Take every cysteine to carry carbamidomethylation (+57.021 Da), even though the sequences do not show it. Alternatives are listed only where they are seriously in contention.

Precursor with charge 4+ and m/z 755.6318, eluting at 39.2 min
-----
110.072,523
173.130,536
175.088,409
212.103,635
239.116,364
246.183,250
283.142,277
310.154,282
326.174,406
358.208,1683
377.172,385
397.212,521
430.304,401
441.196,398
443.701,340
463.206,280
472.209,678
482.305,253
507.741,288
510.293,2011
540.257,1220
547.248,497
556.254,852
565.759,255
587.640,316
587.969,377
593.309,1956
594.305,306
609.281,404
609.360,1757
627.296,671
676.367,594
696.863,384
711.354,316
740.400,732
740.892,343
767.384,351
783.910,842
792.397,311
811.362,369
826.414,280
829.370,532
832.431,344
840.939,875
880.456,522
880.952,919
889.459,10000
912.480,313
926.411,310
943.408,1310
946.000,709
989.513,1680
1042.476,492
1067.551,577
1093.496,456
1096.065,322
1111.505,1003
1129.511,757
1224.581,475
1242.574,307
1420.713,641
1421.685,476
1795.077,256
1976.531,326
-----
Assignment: HTAM(+15.99)VSWGGVSIPNSPFRVNVGAGSHPNK, probability 60% / HTAMVSW(+15.99)GGVSIPNSPFRVNVGAGSHPNK, probability 35%
Positional isomers that this scan does not fully resolve.
Protein: Filamin-A (FLNA, P21333) | Taxon: Homo sapiens | Observed mass: 3018.498 Da
Peak annotations for the first candidate:
H immonium: 110.07
internal PN: 212.10
b2: 239.12
y5-NH3(2+): 283.14
b3: 310.15
y3: 358.21
b8(2+): 443.70
b9-H2O(2+): 463.21
b9(2+): 472.21
b5: 556.25
y17(3+): 593.31
y14(2+): 740.40
y8: 767.38
y15(2+): 783.91
b7-H2O: 811.36
b7: 829.37
y16-NH3(2+): 832.43
y16(2+): 840.94
y17-H2O(2+): 880.46
y17-NH3(2+): 880.95
y17(2+): 889.46
b9: 943.41
y18(2+): 946.00
y19(2+): 989.51
b10: 1042.48
y21(2+): 1067.55
y22(2+): 1096.07
b11-H2O: 1111.51
b11: 1129.51
b12-H2O: 1224.58
b12: 1242.57

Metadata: The sample originates from Homo sapiens. Proteolysis was carried out with trypsin. Fragmented by HCD.